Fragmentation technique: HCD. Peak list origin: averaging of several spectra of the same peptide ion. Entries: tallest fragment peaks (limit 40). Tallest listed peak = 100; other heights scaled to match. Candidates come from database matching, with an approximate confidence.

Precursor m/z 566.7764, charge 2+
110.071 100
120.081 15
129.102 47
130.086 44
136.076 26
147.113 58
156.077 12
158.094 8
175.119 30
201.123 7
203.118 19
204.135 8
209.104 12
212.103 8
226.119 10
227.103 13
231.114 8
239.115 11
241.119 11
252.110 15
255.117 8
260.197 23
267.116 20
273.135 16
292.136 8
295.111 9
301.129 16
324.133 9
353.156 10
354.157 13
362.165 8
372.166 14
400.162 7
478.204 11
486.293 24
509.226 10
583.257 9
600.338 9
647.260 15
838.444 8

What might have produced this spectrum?
M[Oxidation]FTHNPELK
Probability correct: 0.99

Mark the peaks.
147.113 y1, 260.197 y2, 486.293 y4, 600.338 y5, 838.444 y7, 295.111 b2, 267.116 b4^2, 647.260 b5, 324.133 b5^2, 129.102 y1-18, 130.086 y1-17, 231.114 b2-64, 583.257 b5-64, 212.103 NP internal, 227.103 PE internal, 239.115 TH internal, 252.110 HN internal, 353.156 THN internal, 478.204 HNPE internal, 110.071 imm H, 120.081 imm F